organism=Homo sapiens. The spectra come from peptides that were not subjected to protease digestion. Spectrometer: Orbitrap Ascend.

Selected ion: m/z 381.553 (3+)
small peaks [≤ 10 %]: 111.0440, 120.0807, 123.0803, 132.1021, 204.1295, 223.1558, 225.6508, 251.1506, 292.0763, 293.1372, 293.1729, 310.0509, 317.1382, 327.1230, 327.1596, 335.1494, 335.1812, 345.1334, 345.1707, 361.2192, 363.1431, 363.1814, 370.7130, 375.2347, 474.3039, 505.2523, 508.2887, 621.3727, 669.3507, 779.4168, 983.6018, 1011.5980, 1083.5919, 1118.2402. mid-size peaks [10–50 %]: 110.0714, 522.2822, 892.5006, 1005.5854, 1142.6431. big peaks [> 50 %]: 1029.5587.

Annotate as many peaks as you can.
imm(H) = 110.07, imm(F) = 120.08, y1+ = 132.10, b3++ = 204.13, a2+ = 223.16, b2+ = 251.15, b5++ = 335.18, y3+ = 375.23, y4+ = 474.30, b4-NH3+ = 505.25, b4+ = 522.28, y5+ = 621.37, b5+ = 669.35, y7+ = 892.50, y8+ = 1005.59, precursor+ = 1142.64

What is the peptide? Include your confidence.
HIRDFVSRI
Assignment confidence: almost certain
Next best: none

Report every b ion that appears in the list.
b2, b3, b4 and b5.